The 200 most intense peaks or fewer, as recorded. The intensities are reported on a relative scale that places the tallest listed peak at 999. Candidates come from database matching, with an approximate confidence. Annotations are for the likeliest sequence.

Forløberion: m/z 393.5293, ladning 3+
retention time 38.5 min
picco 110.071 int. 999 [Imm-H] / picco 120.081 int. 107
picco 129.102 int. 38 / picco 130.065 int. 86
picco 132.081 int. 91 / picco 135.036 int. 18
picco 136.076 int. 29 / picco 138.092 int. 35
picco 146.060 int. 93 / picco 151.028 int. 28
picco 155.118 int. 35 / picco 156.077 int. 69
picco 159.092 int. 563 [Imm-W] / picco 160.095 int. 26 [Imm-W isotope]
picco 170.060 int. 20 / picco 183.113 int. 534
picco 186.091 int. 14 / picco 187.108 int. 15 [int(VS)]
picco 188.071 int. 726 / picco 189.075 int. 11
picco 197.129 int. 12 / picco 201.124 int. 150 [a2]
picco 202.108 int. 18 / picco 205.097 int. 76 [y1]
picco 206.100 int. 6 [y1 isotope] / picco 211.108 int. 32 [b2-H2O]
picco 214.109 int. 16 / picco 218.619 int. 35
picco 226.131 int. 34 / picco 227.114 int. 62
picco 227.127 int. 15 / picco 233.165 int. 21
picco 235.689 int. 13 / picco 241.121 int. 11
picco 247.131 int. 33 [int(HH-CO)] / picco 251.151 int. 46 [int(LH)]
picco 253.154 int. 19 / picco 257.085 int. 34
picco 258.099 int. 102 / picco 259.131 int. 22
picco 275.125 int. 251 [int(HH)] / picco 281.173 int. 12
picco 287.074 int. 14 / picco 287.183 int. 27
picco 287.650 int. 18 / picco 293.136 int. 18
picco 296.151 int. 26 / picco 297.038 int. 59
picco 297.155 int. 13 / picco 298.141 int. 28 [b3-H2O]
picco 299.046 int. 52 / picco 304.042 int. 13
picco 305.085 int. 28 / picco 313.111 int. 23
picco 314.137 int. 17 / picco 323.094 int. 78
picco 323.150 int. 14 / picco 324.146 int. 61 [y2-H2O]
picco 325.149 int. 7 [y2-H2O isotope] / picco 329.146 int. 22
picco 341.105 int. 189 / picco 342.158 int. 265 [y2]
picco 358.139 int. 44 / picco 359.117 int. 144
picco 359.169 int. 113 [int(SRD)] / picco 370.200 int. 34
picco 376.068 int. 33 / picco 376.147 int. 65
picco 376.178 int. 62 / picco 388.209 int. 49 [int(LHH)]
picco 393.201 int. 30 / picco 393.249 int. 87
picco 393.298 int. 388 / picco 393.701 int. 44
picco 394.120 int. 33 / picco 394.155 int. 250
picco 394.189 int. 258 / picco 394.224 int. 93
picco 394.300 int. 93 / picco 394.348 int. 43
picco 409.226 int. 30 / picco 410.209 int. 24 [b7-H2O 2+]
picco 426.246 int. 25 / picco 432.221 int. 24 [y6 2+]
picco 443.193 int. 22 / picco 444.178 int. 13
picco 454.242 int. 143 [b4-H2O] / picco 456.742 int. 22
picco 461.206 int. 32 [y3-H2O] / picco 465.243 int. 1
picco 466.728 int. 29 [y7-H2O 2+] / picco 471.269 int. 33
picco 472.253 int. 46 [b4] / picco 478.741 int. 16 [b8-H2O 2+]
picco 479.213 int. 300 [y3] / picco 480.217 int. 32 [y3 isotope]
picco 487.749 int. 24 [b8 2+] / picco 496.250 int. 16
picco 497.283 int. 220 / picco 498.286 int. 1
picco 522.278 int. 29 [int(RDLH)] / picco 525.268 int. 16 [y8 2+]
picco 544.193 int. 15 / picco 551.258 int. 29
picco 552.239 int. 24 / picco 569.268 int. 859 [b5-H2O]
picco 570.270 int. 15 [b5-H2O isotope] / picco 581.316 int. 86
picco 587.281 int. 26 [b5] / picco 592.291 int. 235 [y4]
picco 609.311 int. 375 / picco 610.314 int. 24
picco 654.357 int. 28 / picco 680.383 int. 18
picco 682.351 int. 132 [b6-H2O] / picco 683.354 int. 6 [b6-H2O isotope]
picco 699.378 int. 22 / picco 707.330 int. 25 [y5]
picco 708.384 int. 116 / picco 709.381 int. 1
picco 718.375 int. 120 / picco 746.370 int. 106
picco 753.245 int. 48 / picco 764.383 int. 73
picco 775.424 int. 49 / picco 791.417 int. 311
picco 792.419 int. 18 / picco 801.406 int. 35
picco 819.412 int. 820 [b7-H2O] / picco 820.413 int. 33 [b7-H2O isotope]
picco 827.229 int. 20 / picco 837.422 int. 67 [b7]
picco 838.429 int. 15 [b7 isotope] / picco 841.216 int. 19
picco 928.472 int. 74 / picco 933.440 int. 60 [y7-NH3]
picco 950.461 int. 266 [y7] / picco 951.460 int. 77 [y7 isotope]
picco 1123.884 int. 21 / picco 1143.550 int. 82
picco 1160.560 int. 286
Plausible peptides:
  EVSRDLHHW 0.99
Molecular formula: C52H75N17O15
Mass error: +2.7 ppm
Intensity explained: 46%
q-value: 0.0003
Protein's organism: Homo sapiens

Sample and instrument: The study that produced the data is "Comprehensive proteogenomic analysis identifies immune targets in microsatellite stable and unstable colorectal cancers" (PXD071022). Taxonomy: Homo sapiens. Sample details: material: primary tumor tissue (large intestine); clinical group: colorectal adenocarcinoma; extract: HLA class I peptides (W6/32 immunoprecipitation). Protease: none. Data acquired on Orbitrap Ascend.